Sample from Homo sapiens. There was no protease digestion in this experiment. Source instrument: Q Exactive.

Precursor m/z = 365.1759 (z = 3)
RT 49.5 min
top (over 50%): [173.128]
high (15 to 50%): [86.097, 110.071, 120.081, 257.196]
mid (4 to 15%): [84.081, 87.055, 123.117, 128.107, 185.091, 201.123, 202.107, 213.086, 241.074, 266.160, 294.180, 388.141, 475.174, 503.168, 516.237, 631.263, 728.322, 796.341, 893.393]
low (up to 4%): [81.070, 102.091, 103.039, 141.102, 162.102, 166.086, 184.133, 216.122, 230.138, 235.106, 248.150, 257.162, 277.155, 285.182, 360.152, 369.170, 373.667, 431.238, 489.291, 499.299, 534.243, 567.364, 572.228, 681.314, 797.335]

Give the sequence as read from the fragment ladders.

Precursor record: m/z 365.1759 | charge 3+ | neutral mass 1092.506 Da.

The y ladder begins at 19.018 (water plus a proton) and is read from the C-terminus:
y1 166.086: +147.068 = F
y2 294.180: +128.094 = K
y3 431.238: +137.058 = H
y4 534.243: +103.005 = C
y5 681.314: +147.071 = F
y6 796.341: +115.027 = D
y7 893.393: +97.052 = P
The whole peptide (MH+) lies 200.12 above the last y ion, matching a gap, perhaps L/I + S, or T + V

Sequence with mass gaps: {200.12}PDFCHKF.

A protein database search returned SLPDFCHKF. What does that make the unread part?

200.12: SL, 200.116 by calculation
Peptide mass: 1092.506 Da (calculated).

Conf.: confident
Peak annotations: y1 +F at 166.086, y2 +K at 294.180, y3 +H at 431.238, y3^2 at 216.122, y4 +C at 534.243, y5 +F at 681.314, y6 +D at 796.341, y7 +P at 893.393, b2 +SL at 201.123, y2-17 at 277.155, y4-18 at 516.237, a2 at 173.128, internal PD-28 at 185.091, internal PD at 213.086, internal CH at 241.074, internal HK at 266.160, internal PDF at 360.152, internal CHK at 369.170, internal FCH at 388.141, internal DFCH at 503.168, immonium K-17 at 84.081, immonium L/I at 86.097, immonium H at 110.071, immonium F at 120.081